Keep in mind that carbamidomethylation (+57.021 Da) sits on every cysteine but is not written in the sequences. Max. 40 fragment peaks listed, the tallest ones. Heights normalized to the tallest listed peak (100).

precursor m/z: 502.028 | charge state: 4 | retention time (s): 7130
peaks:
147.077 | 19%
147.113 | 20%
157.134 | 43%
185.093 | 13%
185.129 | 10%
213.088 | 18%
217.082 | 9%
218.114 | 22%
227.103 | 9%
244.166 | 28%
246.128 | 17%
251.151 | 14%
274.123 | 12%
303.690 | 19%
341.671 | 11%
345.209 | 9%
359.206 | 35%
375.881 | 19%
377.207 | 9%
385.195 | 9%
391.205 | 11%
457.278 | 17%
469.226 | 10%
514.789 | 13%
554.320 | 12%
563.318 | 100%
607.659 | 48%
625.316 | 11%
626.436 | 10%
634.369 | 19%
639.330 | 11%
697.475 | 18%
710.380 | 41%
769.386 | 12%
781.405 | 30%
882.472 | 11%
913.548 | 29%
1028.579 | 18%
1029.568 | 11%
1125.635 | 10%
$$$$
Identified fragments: y10++ (563.318), int(AL-CO) (157.134), b7+ (781.405), y8+ (913.548), y2+ (244.166), y1+ (147.113), y10+++ (375.881), b6+ (634.369), y9+ (1028.579), y6+ (697.475), int(PD) (213.088), y8++ (457.278), int(LH) (251.151), y9++ (514.789), int(PD-CO) (185.093), b7++ (391.205), int(AL) (185.129), y5+ (626.436), y10+ (1125.635), int(SE) (217.082)
Matches:
1. GVLHQVM[Oxidation]VPDSEALRIPK (confidence 0.99)
Modifications: oxidation on M7; Chemical formula: C88H149N25O26S; Calculated mass: 2004.0826 Da; Matched intensity: 57%; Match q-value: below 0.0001; Taxon: Mus musculus

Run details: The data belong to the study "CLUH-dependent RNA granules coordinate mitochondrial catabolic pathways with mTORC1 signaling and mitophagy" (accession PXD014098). Sample: Mus musculus. Proteins extracted in 4% SDS, acetone precipitated, reduced/alkylated, LysC/trypsin digested, SDB-RPS StageTip desalted; Easy nLC 1000 with 50 cm C18 column, 240 min gradient, Q Exactive Plus DDA top10 HCD; MaxQuant LFQ. The sample: material: primary hepatocytes; genotype: liver-specific Cluh knockout. Digestion enzyme: trypsin. MS/MS fragmentation: HCD.